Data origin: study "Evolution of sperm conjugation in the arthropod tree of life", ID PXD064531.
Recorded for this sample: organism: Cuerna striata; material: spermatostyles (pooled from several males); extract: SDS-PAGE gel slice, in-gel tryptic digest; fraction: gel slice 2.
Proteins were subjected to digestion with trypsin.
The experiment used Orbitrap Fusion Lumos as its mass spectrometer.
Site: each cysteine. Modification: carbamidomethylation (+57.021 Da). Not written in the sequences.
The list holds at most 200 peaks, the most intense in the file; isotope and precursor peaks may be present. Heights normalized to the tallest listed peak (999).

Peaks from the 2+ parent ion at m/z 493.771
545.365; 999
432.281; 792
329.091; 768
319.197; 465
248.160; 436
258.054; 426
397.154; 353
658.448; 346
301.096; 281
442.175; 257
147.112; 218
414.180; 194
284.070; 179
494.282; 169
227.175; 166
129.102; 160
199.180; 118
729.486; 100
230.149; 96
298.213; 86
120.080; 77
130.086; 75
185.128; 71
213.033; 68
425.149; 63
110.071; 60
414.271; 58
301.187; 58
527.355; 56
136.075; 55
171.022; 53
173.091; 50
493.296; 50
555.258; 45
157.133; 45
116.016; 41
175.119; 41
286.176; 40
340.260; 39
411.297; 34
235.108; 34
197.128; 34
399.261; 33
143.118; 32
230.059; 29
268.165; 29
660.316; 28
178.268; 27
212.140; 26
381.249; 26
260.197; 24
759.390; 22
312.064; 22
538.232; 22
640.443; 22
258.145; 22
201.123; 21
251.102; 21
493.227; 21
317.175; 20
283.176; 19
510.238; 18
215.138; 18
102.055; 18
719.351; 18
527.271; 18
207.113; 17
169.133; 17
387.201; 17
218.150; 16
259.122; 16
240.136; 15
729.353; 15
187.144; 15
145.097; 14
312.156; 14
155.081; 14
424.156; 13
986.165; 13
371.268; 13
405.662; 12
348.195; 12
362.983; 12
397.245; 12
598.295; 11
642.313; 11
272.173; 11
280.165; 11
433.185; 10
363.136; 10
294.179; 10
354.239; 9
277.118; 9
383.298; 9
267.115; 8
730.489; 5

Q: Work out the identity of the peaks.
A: 545.365 (y5) | 432.281 (y4) | 329.091 (b3) | 319.197 (y3) | 248.160 (y2) | 258.054 (b2) | 658.448 (y6) | 301.096 (a3) | 442.175 (b4) | 147.112 (y1) | 414.180 (a4) | 227.175 (internal LI) | 129.102 (y1-H2O) | 199.180 (internal LI-CO) | 729.486 (y7) | 230.149 (y2-H2O) | 298.213 (internal ALI) | 130.086 (y1-NH3) | 185.128 (internal AL) | 425.149 (b4-NH3) | 414.271 (y4-H2O) | 301.187 (y3-H2O) | 527.355 (y5-H2O) | 173.091 (internal AT) | 555.258 (b5) | 157.133 (internal AL-CO) | 286.176 (internal LAT) | 340.260 (internal LIL) | 411.297 (internal ALIL) | 399.261 (internal ILAT) | 230.059 (a2) | 268.165 (internal LAT-H2O) | 312.064 (b3-NH3) | 538.232 (b5-NH3) | 640.443 (y6-H2O) | 145.097 (internal AT-CO) | 155.081 (internal AT-H2O) | 730.489 (y7 13C)

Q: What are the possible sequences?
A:
#1 CN(-nh3)ALILATK (very likely, 90%)